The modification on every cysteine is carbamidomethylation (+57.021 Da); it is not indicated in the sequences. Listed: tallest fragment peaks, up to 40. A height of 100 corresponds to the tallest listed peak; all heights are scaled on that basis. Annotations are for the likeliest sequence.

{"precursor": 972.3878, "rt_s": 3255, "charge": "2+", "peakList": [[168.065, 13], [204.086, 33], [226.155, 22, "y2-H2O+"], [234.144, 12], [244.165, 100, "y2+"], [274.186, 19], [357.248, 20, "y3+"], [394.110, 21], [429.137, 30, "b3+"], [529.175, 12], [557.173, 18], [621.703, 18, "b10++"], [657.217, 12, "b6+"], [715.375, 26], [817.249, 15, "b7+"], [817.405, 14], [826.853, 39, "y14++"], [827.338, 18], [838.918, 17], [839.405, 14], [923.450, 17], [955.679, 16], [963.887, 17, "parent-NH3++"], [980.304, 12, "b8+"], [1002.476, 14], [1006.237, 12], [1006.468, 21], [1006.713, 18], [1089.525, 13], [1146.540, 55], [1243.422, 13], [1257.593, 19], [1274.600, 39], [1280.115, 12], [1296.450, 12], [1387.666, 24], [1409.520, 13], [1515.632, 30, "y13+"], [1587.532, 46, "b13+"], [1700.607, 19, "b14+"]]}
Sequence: CMHGGNCYFDETDLPK
Conf.: confident
Chemical formula: C81H118N22O28S3 | Error: -1.9 ppm | Intensity explained: 43% | From protein: Low-density lipoprotein receptor-related protein 2 (LRP2, P98164) | Order not shown by the fragments: C1-M2, G4-N6, F9-D10, E11-D13, P15-K16

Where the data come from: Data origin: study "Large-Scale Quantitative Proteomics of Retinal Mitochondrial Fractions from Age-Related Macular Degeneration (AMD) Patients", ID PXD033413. organism=Homo sapiens. Sample details: material: retinal pigment epithelium, organelle-enriched fraction; clinical group: no AMD (Minnesota Grading System stage 1). Digestion was done with trypsin. Spectrometer: Orbitrap Fusion Lumos.